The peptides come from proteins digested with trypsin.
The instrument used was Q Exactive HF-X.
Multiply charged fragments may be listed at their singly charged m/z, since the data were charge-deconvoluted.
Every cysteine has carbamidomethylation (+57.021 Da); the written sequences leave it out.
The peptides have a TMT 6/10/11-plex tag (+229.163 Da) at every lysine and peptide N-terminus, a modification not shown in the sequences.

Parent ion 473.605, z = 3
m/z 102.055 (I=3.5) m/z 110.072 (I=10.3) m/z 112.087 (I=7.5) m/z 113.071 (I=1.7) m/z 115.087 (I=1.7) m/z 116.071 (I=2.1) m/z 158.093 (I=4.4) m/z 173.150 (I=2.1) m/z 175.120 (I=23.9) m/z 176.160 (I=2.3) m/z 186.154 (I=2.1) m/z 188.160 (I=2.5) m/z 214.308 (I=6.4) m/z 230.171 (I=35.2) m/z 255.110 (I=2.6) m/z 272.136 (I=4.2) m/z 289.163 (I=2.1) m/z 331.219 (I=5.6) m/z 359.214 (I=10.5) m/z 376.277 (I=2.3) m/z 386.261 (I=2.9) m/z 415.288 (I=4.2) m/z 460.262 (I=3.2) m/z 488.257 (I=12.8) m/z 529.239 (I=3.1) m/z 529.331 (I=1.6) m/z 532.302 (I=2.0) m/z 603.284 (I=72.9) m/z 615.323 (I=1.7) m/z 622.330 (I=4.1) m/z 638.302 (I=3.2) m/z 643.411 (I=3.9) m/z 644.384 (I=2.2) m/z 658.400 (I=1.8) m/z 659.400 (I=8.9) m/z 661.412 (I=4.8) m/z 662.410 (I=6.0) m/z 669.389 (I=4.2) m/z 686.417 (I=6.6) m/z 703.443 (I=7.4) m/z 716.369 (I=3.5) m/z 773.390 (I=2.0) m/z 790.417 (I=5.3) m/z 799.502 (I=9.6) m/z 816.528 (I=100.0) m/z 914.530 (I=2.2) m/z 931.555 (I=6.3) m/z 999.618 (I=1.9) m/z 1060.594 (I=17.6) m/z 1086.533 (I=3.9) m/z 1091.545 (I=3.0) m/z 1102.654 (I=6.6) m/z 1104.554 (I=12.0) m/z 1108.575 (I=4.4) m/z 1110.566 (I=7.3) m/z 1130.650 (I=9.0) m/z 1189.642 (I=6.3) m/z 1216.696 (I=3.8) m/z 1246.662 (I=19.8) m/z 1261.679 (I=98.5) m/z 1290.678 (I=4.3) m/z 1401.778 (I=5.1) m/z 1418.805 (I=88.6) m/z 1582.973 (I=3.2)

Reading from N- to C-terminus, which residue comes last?
R, arginine.

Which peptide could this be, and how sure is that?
{"EEDIGKNR": "99%"}

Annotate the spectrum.
102.055 -> imm(E), 112.087 -> imm(R-NH3), 158.093 -> y1-NH3, 175.120 -> y1, 230.171 -> intact tag, 272.136 -> y2-NH3, 289.163 -> y2, 331.219 -> a1, 359.214 -> b1, 415.288 -> int(GK), 460.262 -> a2, 488.257 -> b2, 529.331 -> int(GKN), 603.284 -> b3, 686.417 -> y4-NH3, 703.443 -> y4, 716.369 -> b4, 773.390 -> b5, 799.502 -> y5-NH3, 816.528 -> y5, 914.530 -> y6-NH3, 931.555 -> y6, 1060.594 -> y7, 1102.654 -> a6, 1130.650 -> b6, 1418.805 -> parent

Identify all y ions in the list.
y1, y2, y4, y5, y6 and y7.

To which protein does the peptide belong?
Ubiquitin-like modifier-activating enzyme 1 (UBA1, P22314), residues 120 to 127.